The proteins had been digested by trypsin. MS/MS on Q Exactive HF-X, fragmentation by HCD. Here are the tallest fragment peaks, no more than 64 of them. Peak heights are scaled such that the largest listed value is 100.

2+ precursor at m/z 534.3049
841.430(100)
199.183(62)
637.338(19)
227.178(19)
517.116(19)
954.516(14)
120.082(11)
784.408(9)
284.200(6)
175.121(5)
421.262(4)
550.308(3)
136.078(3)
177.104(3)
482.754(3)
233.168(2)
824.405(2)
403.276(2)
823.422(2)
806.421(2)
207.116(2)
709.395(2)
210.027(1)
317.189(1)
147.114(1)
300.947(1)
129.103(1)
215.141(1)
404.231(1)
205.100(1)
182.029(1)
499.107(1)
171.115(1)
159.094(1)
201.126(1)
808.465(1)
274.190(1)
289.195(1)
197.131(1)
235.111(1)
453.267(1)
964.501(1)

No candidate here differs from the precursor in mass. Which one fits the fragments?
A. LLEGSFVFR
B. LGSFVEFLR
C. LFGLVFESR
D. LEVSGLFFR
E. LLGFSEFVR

E, that is, LLGFSEFVR.

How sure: 99%
Ions assigned:
- 841.430: y(7)
- 199.183: a(2)
- 637.338: y(5)
- 227.178: b(2)
- 954.516: y(8)
- 120.082: immonium F
- 784.408: y(6)
- 284.200: b(3)
- 175.121: y(1)
- 421.262: y(3)
- 550.308: y(4)
- 177.104: int. GF-CO
- 824.405: y(7)-NH3
- 823.422: y(7)-H2O
- 207.116: int. FS-CO
- 404.231: y(3)-NH3
- 205.100: int. GF
- 171.115: int. LG
- 274.190: y(2)
- 235.111: int. FS